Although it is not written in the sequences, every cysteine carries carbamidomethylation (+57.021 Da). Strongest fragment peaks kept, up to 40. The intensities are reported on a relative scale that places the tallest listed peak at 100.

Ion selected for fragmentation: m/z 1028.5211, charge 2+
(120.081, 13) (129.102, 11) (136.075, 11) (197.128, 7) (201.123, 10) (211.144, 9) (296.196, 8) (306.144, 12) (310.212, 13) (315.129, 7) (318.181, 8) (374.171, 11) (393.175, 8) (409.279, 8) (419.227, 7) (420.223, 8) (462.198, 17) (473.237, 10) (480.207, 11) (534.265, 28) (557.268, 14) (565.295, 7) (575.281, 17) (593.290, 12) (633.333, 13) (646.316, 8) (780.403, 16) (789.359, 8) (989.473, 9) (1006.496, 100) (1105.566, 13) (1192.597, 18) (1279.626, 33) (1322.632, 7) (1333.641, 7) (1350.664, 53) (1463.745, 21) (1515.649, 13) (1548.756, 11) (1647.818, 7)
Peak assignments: 420.223 = y3 +SWK; 534.265 = y4 +N; 633.333 = y5 +V; 780.403 = y6 +F; 1006.496 = y8 +PE; 1105.566 = y9 +V; 1192.597 = y10 +S; 1279.626 = y11 +S; 1350.664 = y12 +A; 1463.745 = y13 +I; 201.123 = b2 +LS; 593.290 = b6; 129.102 = y1-H2O; 989.473 = y8-NH3; 1333.641 = y12-NH3; 575.281 = b6-H2O; 565.295 = a6; 197.128 = int. VP; 306.144 = int. TGF; 318.181 = int. GFI; 374.171 = int. PEF; 393.175 = int. STGF; 419.227 = int. TGFI; 473.237 = int. VPEF; 120.081 = imm. F
Putative IDs:
1. LSSTGFIASSVPEFVNSWK [99%]
Molecular formula: C95H142N22O29; Calculated mass: 2055.0313 Da; Precursor error: -1.8 ppm; Bond coverage: 11 of 18; From protein: Mucin-5AC-like (LOC116293413, A0A6P8HLS4); Stretches of unproven order: L1-S2, S3-F6, P12-E13, S17-K19

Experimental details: Sample: Actinia fragacea. Sample details: material: nematocysts; extract: SDT buffer protein extract, trypsin digest. The protease here was trypsin. Acquisition instrument: Q Exactive HF.